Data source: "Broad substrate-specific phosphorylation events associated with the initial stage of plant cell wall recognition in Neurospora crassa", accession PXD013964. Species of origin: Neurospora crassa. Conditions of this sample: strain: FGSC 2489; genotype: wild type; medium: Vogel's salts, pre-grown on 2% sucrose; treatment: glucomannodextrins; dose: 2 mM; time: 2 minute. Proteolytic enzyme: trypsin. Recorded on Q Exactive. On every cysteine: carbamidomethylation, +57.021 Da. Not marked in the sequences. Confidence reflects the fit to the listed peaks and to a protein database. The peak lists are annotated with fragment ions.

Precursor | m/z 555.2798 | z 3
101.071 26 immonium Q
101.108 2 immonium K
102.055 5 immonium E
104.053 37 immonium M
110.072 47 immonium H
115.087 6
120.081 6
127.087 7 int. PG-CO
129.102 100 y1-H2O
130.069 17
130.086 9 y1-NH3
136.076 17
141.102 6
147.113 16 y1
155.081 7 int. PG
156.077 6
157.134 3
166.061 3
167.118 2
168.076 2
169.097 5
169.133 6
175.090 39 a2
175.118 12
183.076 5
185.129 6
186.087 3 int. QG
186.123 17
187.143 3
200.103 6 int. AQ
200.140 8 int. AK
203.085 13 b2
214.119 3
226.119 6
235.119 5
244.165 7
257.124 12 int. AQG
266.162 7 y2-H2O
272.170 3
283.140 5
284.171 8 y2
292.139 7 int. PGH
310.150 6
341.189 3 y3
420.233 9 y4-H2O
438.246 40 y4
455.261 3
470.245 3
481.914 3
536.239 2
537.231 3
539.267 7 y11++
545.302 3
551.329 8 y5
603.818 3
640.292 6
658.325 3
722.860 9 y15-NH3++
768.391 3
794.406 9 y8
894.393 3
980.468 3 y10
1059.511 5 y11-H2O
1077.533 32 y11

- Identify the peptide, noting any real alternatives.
  #1 MAQGAKPGEGGELPGHK - secure

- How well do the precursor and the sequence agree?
  The calculated value is m/z 555.2789, and the resulting error is +1.7 ppm.